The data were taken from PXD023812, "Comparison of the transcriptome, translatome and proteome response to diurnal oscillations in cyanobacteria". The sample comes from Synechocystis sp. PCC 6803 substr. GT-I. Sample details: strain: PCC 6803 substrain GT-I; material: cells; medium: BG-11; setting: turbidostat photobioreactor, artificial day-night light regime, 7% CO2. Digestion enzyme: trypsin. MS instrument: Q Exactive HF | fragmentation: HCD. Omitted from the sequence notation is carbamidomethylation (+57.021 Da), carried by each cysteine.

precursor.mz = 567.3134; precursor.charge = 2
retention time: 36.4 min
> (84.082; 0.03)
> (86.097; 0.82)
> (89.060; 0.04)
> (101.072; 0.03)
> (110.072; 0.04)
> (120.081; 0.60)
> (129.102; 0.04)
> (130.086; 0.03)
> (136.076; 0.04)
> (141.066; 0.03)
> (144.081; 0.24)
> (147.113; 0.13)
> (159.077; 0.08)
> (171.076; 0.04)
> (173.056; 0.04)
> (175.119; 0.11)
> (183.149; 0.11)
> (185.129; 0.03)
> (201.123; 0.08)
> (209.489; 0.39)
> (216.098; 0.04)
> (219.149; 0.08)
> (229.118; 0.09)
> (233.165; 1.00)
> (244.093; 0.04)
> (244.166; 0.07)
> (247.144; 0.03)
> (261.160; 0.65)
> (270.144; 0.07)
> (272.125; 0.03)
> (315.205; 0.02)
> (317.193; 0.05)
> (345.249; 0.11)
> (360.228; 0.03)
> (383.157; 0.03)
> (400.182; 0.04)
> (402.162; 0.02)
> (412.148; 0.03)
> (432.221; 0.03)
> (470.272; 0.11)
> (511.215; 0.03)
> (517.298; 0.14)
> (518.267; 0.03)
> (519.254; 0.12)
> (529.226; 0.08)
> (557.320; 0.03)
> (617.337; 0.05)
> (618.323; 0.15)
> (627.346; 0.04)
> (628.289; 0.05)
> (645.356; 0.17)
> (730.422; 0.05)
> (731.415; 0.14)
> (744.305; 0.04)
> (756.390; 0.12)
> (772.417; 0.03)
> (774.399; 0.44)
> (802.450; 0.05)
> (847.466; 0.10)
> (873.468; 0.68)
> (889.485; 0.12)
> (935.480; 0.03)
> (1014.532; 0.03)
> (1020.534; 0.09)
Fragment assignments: {"y1+ +K": 147.11, "y3+ +VV": 345.25, "y5+ +GD": 517.30, "y6+ +Q": 645.36, "y7+ +E": 774.40, "y8+ +V": 873.47, "y9+ +F": 1020.53, "b2+ +LF": 261.16, "b3+ +V": 360.23, "y1-H2O+": 129.10, "y1-NH3+": 130.09, "y6-H2O+": 627.35, "y7-H2O+": 756.39, "a2+": 233.17, "GD internal": 173.06, "VE-CO internal": 201.12, "FV-CO internal": 219.15, "VE internal": 229.12, "FV internal": 247.14, "GDV internal": 272.13, "QGDV internal": 400.18, "Imm-K-NH3": 84.08, "Imm-L/I": 86.10, "Imm-Q": 101.07, "Imm-F": 120.08}
Possible sequences:
#1 LFVEQGDVVK: 99%
PTMs: none
Molecular formula: C52H84N12O16
Monoisotopic mass: 1132.6128 Da
Precursor mass error: -0.5 ppm
Matched intensity: 67%
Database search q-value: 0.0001
Taxon: Synechocystis sp.
Residues the ladder does not order: G6-D7